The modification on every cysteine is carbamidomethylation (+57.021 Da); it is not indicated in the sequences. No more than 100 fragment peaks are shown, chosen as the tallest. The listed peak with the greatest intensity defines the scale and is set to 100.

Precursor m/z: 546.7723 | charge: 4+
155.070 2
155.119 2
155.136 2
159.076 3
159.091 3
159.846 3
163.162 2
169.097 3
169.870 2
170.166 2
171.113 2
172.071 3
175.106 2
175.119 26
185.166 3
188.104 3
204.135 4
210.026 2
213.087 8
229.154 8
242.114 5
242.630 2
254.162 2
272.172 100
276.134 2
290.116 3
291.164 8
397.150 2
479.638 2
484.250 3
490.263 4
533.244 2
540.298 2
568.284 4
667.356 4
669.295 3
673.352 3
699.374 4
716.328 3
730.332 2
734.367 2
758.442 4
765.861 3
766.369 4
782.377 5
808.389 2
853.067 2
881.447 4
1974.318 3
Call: VAM[Oxidation]HLVCPSRYEAAVPDPR
Probability: 90%
Alternative assignments: none
Modified residues: oxidation on M3
Calculated mass: 2183.0616 Da
Mass error: -0.7 ppm
Explained intensity: 58%
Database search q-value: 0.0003
From protein: Beta-1,4-glucuronyltransferase 1 (B4GAT1, O43505)
Protein positions: 153-171
Observed mass: 2183.060 Da
Fragment annotation:
171.113 b2
175.119 y1
213.087 int PD
242.630 y4++
254.162 y2-H2O
272.172 y2
484.250 y4
540.298 a5
568.284 b5
667.356 b6
730.332 b12++
765.861 b13++

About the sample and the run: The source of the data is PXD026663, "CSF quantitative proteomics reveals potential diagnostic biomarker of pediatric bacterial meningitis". Sample from Homo sapiens. Experimental condition: material: cerebrospinal fluid. Cleaved with trypsin. Spectrometer: Q Exactive. Multiply charged fragments may be listed at their singly charged m/z, since the data were charge-deconvoluted.